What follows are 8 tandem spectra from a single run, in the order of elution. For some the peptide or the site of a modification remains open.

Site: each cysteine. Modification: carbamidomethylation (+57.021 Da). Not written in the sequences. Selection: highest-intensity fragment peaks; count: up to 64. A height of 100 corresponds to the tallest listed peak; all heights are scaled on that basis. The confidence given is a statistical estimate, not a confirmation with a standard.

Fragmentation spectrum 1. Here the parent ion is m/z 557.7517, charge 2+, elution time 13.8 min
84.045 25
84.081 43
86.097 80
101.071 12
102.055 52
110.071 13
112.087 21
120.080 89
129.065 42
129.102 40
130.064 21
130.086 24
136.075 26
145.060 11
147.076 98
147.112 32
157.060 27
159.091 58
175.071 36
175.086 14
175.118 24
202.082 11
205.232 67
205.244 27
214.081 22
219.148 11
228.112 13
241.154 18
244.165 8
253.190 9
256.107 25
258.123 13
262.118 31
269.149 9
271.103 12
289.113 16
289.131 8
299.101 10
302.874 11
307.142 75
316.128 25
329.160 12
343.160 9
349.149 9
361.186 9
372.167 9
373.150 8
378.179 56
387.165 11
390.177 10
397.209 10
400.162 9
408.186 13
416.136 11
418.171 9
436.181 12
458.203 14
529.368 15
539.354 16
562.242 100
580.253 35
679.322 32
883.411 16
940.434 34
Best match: SSGGFVW[Oxidation]ACK
Posterior probability: 90%
Competing matches: none close
PTMs: oxidation on W7
Cleavages seen: 8 of 9
Source protein: Isocitrate dehydrogenase [NADP], mitochondrial (Idh2, P54071)
Peak labels: 84.081: Imm-K-NH3, 120.080: Imm-F, 129.102: y1-H2O, 130.086: y1-NH3, 145.060: SG internal, 147.076: a2, 147.112: y1, 157.060: b2-H2O, 159.091: Imm-W, 175.071: b2, 202.082: SGG internal, 214.081: b3-H2O, 262.118: GGF internal, 271.103: b4-H2O, 289.113: b4, 289.131: y2-H2O, 307.142: y2, 349.149: SGGF internal, 361.186: GGFV internal, 378.179: y3, 408.186: a5, 418.171: b5-H2O, 436.181: b5, 562.242: y4-H2O, 580.253: y4, 679.322: y5, 883.411: y7, 940.434: y8

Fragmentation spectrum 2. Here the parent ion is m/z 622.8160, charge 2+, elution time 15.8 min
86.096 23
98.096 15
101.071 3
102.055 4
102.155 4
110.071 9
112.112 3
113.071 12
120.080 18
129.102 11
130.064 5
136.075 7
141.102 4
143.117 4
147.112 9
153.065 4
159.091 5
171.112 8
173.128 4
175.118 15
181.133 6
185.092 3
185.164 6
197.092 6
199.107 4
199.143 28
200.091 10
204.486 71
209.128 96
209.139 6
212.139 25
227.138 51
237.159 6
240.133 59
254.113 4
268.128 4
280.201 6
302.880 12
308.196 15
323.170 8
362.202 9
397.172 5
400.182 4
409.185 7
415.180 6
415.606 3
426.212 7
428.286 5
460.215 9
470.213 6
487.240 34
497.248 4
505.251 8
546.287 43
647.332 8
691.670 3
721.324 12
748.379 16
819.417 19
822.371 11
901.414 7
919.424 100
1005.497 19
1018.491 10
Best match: [Delta:H(2)C(2)]-VNWATTPSSQK
Posterior probability: 75%
Competing matches: none close
Peak labels: 98.096: a1, 101.071: Imm-Q, 129.102: y1-H2O, 147.112: y1, 159.091: Imm-W, 212.139: a2, 240.133: b2, 362.202: y3, 400.182: PSSQ internal, 409.185: b3-NH3, 426.212: b3, 460.215: WATT internal, 497.248: b4, 546.287: y5, 647.332: y6, 748.379: y7, 819.417: y8, 1005.497: y9

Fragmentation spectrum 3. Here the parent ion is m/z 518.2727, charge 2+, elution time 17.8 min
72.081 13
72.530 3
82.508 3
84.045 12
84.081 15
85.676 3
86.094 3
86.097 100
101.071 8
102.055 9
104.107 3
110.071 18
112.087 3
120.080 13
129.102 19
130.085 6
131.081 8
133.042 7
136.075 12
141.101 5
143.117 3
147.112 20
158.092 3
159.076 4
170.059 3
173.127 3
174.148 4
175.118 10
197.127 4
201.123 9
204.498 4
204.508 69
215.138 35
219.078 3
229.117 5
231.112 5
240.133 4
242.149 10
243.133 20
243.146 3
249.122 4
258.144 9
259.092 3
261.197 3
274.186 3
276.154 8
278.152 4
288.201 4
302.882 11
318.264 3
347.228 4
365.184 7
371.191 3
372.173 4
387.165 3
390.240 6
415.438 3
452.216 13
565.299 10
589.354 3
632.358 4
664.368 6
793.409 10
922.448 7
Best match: LEQ[Deamidated]VLSSMK
Posterior probability: 99%
Competing matches: none close
PTMs: deamidation on Q3
Cleavages seen: 8 of 8
Source protein: Isocitrate dehydrogenase [NAD] subunit, mitochondrial (Idh3b, Q91VA7)
Peak labels: 72.081: Imm-V, 84.045: Imm-E-H2O, 84.081: Imm-K-NH3, 86.097: Imm-L/I, 102.055: Imm-E, 129.102: y1-H2O, 130.085: y1-NH3, 147.112: y1, 173.127: LS-CO internal, 201.123: LS internal, 215.138: a2, 219.078: SM internal, 229.117: Q[Deamidated]V internal, 243.133: b2, 259.092: EQ[Deamidated] internal, 278.152: y2, 365.184: y3, 372.173: b3, 452.216: y4, 565.299: y5, 664.368: y6, 793.409: y7, 922.448: y8

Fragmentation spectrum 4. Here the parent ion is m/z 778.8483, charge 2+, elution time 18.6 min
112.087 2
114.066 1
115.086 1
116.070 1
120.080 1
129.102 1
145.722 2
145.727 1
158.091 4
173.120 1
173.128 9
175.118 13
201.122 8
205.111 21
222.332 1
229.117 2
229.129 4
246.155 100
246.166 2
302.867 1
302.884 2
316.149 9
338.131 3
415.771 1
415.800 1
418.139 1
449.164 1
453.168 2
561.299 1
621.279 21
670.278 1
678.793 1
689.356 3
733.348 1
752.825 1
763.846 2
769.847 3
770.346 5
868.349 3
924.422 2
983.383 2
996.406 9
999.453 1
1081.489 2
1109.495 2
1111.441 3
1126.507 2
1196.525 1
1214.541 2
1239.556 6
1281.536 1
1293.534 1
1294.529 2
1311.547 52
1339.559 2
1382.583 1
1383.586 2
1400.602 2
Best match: SLDIQCEQLSDAR plus a sodium ion in place of a proton (+21.982 Da), site not determined
Posterior probability: 90%
Competing matches: none close
Source protein: Ribonuclease inhibitor (Rnh1, Q91VI7)
Peak labels: 112.087: Imm-R-NH3, 158.091: y1-NH3, 173.128: a2, 175.118: y1, 201.122: b2, 229.117: LD internal, 229.129: y2-NH3, 246.155: y2, 316.149: b3, 561.299: y5, 621.279: y10++, 670.278: y11-NH3++, 678.793: y11++, 689.356: y6, 769.847: p-H2O++, 770.346: p-H2O++ iso1, 868.349: b7, 983.383: y8-NH3, 996.406: b8, 1081.489: a9, 1109.495: b9, 1111.441: y9-NH3, 1196.525: b10, 1293.534: b11-H2O, 1294.529: b11-NH3, 1311.547: b11, 1339.559: y11-NH3, 1382.583: b12, 1383.586: b12 iso1

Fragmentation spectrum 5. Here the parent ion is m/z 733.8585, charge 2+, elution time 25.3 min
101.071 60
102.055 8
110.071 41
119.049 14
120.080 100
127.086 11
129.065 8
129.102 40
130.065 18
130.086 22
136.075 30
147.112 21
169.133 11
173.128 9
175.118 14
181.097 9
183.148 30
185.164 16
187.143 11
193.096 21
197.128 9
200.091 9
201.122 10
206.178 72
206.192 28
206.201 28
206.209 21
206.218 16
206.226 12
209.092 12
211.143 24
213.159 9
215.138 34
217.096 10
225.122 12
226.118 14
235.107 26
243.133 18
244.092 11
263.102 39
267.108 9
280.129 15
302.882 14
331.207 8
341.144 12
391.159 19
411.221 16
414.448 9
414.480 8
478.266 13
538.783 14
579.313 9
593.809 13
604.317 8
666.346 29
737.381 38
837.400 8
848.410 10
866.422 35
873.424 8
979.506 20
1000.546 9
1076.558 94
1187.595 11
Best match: FDQPLEASTW[Dioxidation]LK
Posterior probability: 90%
Competing matches: none close
PTMs: dioxidation on W10
Cleavages seen: 9 of 11
Source protein: Small ribosomal subunit protein mS29 (Dap3, Q9ER88)
Peak labels: 101.071: Imm-Q, 102.055: Imm-E, 120.080: Imm-F, 129.102: y1-H2O, 130.086: y1-NH3, 147.112: y1, 235.107: a2, 263.102: b2, 341.144: DQP internal, 391.159: b3, 411.221: PLEA internal, 478.266: y3, 538.783: y9++, 579.313: y4, 593.809: y10-H2O++, 666.346: y5, 737.381: y6, 848.410: y7-H2O, 866.422: y7, 979.506: y8, 1076.558: y9, 1187.595: y10-NH3

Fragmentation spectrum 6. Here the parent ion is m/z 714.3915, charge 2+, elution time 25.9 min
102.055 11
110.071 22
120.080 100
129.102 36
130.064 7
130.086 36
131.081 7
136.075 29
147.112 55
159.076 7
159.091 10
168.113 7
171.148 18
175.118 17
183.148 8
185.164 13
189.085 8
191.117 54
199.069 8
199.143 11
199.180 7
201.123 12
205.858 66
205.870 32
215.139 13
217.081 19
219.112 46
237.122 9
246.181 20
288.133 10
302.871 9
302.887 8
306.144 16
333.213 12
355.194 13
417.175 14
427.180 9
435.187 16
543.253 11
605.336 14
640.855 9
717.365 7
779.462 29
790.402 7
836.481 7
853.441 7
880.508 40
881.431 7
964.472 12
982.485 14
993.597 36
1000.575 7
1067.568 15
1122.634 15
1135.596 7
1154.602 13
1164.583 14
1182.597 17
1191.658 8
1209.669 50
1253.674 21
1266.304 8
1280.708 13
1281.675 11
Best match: not identified

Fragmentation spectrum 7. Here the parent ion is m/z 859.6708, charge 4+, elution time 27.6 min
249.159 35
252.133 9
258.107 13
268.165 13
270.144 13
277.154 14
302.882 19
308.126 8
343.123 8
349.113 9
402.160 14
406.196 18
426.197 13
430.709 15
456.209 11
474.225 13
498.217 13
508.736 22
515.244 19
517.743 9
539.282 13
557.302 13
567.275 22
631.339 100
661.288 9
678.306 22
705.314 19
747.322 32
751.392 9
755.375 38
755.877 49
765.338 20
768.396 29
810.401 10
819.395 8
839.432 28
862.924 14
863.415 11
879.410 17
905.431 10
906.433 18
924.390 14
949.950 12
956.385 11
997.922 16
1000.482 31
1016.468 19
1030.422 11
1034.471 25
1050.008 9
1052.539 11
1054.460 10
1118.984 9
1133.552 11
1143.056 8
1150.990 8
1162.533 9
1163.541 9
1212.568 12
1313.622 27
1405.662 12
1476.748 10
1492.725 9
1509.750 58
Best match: [Acetyl]-QSSGLYSLSSVVSVTSSSQPVTCNVAHPATNTK
Posterior probability: 90%
Competing matches: none close
PTMs: acetylation on the N-terminus
Cleavages seen: 19 of 32
Peak labels: 249.159: LY-CO internal, 252.133: PAT-H2O internal, 258.107: b2, 270.144: PAT internal, 277.154: LY internal, 402.160: b4, 498.217: b5-NH3, 515.244: b5, 631.339: y6, 678.306: b6, 747.322: b7-H2O, 755.375: y14++, 755.877: y14++ iso1, 765.338: b7, 768.396: y7, 810.401: y15-H2O++, 819.395: y15++, 839.432: y8, 862.924: y16++, 906.433: y17++, 949.950: y18++, 1000.482: y19++, 1034.471: b10-H2O, 1050.008: y20++, 1052.539: y10, 1133.552: b11-H2O, 1143.056: y22++, 1212.568: y11, 1313.622: y12, 1492.725: y14-NH3, 1509.750: y14

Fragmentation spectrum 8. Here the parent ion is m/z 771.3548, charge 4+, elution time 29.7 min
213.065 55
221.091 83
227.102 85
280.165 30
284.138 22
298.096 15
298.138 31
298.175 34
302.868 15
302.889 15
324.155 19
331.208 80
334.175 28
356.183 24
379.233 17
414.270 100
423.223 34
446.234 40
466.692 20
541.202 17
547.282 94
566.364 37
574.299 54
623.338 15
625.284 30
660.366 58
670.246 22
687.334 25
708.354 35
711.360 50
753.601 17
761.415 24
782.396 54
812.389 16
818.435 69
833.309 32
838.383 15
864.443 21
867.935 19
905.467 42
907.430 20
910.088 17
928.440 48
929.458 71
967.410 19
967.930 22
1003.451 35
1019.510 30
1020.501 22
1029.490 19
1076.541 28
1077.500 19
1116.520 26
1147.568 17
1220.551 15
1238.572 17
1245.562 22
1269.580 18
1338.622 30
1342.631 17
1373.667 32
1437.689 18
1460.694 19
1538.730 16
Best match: APWGCVGHGALYHSQSPEAFFAHCPGIK isolated at M+1
Posterior probability: 85%
Competing matches: none close
PTMs: only the fixed ones
Cleavages seen: 10 of 27
Source protein: 2-oxoisovalerate dehydrogenase subunit beta, mitochondrial (Bckdhb, Q6P3A8)
Peak labels: 298.138: PEA internal, 356.183: y6++, 414.270: y4, 574.299: y5, 687.334: y12++, 711.360: y6, 782.396: y7, 929.458: y8, 967.930: b18++, 1003.451: b19++, 1076.541: y9, 1147.568: y10, 1245.562: b23-H2O++, 1269.580: b12, 1373.667: y12, 1460.694: y13

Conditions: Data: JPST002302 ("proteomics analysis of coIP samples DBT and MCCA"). The sample analysed here came from Mus musculus. Conditions of this sample: treatment: anti-DBT antibody pull-down. The protease here was trypsin. Instrument: Q Exactive, HCD.